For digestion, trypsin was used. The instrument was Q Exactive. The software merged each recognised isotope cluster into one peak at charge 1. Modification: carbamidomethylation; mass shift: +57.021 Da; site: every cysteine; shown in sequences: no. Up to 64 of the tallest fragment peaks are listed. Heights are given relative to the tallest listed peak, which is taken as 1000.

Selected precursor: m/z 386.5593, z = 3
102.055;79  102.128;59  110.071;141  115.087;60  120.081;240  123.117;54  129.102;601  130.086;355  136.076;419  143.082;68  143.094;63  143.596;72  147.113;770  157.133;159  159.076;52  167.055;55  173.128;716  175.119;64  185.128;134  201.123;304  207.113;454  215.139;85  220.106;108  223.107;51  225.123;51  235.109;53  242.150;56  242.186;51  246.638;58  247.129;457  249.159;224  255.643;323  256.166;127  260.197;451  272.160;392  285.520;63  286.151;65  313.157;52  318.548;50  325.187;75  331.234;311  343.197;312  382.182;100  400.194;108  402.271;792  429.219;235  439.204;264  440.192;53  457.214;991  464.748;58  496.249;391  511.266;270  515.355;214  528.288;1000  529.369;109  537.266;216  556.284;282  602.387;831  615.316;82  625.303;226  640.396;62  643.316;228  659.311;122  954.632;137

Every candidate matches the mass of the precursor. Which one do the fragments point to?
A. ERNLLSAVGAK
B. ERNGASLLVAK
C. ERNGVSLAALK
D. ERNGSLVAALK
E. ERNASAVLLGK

C

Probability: 0.99
Peak assignments: {"147.113": "y1+ +K", "260.197": "y2+ +L", "331.234": "y3+ +A", "402.271": "y4+ +A", "515.355": "y5+ +L", "602.387": "y6+ +S", "286.151": "b2+ +ER", "400.194": "b3+ +N", "457.214": "b4+ +G", "556.284": "b5+ +V", "643.316": "b6+ +S", "129.102": "y1-H2O+", "130.086": "y1-NH3+", "242.186": "y2-H2O+", "382.182": "b3-H2O+", "439.204": "b4-H2O+", "440.192": "b4-NH3+", "220.106": "b4-H2O++", "625.303": "b6-H2O+", "313.157": "b6-H2O++", "102.055": "a1+", "429.219": "a4+", "528.288": "a5+", "115.087": "internal AA-CO", "143.082": "internal AA", "157.133": "internal LA-CO", "173.128": "internal SL-CO", "185.128": "internal LA", "201.123": "internal SL", "256.166": "internal LAA", "272.160": "internal SLA", "343.197": "internal SLAA"}